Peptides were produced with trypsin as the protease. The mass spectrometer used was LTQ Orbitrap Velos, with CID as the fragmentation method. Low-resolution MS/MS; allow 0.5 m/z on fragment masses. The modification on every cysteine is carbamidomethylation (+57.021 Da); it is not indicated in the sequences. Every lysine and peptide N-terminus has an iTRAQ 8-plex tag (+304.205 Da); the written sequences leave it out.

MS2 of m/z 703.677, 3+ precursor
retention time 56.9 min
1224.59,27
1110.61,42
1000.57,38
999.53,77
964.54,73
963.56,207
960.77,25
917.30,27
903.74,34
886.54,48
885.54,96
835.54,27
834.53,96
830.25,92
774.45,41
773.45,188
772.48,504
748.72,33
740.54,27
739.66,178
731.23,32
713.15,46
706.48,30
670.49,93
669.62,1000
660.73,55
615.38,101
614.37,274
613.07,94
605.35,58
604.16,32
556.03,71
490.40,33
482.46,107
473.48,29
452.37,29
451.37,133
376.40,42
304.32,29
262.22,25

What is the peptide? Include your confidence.
ANDTQEFNLSAYFER
Confidence: 99%

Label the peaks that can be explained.
y2 = 304.32 | b1 = 376.40 | y3 = 451.37 | y3 iso1 = 452.37 | b6++ = 482.46 | b2 = 490.40 | b7++ = 556.03 | b3 = 605.35 | b8++ = 613.07 | y4 = 614.37 | y4 iso1 = 615.38 | b9++ = 669.62 | b4 = 706.48 | b10++ = 713.15 | b11-H2O++ = 739.66 | y6 = 772.48 | y6 iso1 = 773.45 | b12++ = 830.25 | b5 = 834.53 | b5 iso1 = 835.54 | y7 = 885.54 | y7 iso1 = 886.54 | b13++ = 903.74 | b6 = 963.56 | b6 iso1 = 964.54 | y8 = 999.53 | y8 iso1 = 1000.57 | b7 = 1110.61 | b8 = 1224.59